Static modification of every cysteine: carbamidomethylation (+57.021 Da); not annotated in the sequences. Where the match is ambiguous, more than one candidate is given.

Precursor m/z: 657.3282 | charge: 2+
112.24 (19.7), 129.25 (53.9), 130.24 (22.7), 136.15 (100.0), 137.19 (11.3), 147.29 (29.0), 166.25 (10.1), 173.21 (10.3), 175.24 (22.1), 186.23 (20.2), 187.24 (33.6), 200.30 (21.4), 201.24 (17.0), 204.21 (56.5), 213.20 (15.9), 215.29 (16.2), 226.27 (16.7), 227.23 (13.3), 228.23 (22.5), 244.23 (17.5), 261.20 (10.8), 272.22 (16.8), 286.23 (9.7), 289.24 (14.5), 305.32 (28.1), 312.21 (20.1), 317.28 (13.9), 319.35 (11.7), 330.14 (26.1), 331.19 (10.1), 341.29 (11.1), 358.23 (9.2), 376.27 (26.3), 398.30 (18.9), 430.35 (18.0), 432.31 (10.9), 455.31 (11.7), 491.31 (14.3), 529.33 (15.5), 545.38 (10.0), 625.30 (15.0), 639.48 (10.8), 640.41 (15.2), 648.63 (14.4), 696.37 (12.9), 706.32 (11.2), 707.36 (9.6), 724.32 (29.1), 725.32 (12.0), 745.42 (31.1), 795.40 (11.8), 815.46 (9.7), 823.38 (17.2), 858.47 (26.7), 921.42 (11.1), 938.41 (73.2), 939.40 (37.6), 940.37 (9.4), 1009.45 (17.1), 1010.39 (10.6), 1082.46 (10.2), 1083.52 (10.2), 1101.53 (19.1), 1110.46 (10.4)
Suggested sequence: RDW(kyn)YVVDATGK
Probability: 85%
Also possible: something unlisted, 15%
Modifications: oxidation to kynurenine on W3; Chemical formula: C58H88N16O19; Bonds covered: 8 of 10; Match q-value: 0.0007; Protein: Large ribosomal subunit protein uL13 (rplM, P0AA12); Species: Escherichia coli; Stretches of unproven order: R1-D2, W3-Y4
Peak assignments: 129.25 is a1; 136.15 is imm(Y); 147.29 is y1; 186.23 is y2-H2O; 187.24 is y2-NH3; 204.21 is y2; 244.23 is a2; 272.22 is b2; 305.32 is y3; 358.23 is y4-H2O; 376.27 is y4; 491.31 is y5; 625.30 is b4; 648.63 is p-H2O 2+; 706.32 is b5-H2O; 724.32 is b5; 725.32 is b5 isotope; 823.38 is b6; 921.42 is b7-NH3; 938.41 is b7; 939.40 is b7 isotope; 1009.45 is b8; 1010.39 is b8 isotope; 1110.46 is b9

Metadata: This one is from Escherichia coli. Experimental condition: material: cell pellet; medium: Mueller-Hinton II broth; time: overnight culture. Peptides were produced with trypsin as the protease. For these measurements the instrument was Orbitrap Fusion Lumos and fragmentation was done by HCD. Fragment m/z values are accurate only to about 0.5.